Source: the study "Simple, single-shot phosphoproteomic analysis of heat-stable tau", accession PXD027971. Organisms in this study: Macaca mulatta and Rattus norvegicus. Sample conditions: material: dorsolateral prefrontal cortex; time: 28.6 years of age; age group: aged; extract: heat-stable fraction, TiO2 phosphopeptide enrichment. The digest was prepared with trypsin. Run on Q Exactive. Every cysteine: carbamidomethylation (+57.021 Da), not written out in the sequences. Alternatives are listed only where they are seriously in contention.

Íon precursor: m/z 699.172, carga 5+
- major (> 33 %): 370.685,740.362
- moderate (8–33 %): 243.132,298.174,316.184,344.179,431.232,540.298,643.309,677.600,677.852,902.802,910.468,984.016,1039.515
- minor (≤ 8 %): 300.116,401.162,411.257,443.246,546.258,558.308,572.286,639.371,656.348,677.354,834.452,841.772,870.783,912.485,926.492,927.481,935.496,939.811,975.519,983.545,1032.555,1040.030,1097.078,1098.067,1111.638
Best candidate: VISLPGSPGPPGAPGQPGVKGDPGPLGPPGIPGPCGPR selected as M+1 (55%)
Observed mass: 3490.824 Da (M+1 peak)
Matched peaks: 643.309 y6, 740.362 y7, 370.685 y7^2, 910.468 y9, 975.519 y32^3, 983.545 b22^2, 677.852 y14-NH3^2